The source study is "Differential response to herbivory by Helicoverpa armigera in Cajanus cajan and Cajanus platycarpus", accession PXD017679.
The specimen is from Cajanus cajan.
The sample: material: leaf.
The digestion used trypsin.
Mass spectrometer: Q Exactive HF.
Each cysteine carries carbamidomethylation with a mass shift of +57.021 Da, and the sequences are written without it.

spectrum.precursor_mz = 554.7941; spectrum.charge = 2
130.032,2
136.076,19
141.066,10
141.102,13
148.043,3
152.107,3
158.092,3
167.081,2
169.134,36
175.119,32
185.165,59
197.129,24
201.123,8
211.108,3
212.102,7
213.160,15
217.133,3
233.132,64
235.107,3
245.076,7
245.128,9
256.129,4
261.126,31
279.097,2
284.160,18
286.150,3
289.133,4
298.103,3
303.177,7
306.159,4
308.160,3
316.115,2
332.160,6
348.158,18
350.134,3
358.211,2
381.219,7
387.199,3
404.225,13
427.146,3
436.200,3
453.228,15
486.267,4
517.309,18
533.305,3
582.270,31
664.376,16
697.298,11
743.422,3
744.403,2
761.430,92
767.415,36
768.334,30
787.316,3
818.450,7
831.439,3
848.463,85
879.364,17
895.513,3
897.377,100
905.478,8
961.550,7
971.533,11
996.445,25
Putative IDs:
  M(ox)ISPFLTQR: 99%
Modifications: oxidation on M1
Molecular formula: C49H81N13O14S
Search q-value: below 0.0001
Neutral mass: 1107.574 Da
Fragment ions:
130.032,2 unassigned
136.076,19 unassigned
141.066,10 unassigned
141.102,13 unassigned
148.043,3 unassigned
152.107,3 unassigned
158.092,3 y1-NH3
167.081,2 unassigned
169.134,36 unassigned
175.119,32 y1
185.165,59 unassigned
197.129,24 b2-CH4SO
201.123,8 int(IS)
211.108,3 unassigned
212.102,7 unassigned
213.160,15 unassigned
217.133,3 int(PF-CO)
233.132,64 a2
235.107,3 unassigned
245.076,7 unassigned
245.128,9 int(PF)
256.129,4 unassigned
261.126,31 b2
279.097,2 unassigned
284.160,18 b3-CH4SO
286.150,3 y2-NH3
289.133,4 unassigned
298.103,3 unassigned
303.177,7 y2
306.159,4 unassigned
308.160,3 unassigned
316.115,2 unassigned
332.160,6 int(SPF)
348.158,18 b3
350.134,3 unassigned
358.211,2 int(PFL)
381.219,7 y6^2
387.199,3 y3-NH3
404.225,13 y3
427.146,3 unassigned
436.200,3 unassigned
453.228,15 unassigned
486.267,4 unassigned
517.309,18 y4
533.305,3 unassigned
582.270,31 unassigned
664.376,16 y5
697.298,11 unassigned
743.422,3 y6-H2O
744.403,2 y6-NH3
761.430,92 y6
767.415,36 unassigned
768.334,30 unassigned
787.316,3 unassigned
818.450,7 unassigned
831.439,3 y7-NH3
848.463,85 y7
879.364,17 unassigned
895.513,3 unassigned
897.377,100 unassigned
905.478,8 unassigned
961.550,7 y8
971.533,11 unassigned
996.445,25 unassigned
Apparently also in the isolation window: IVEADEFMR (2+), giving 213.160 is b2; 306.159 is y2; 453.228 is y3; 582.270 is y4; 697.298 is y5; 768.334 is y6; 897.377 is y7; 996.445 is y8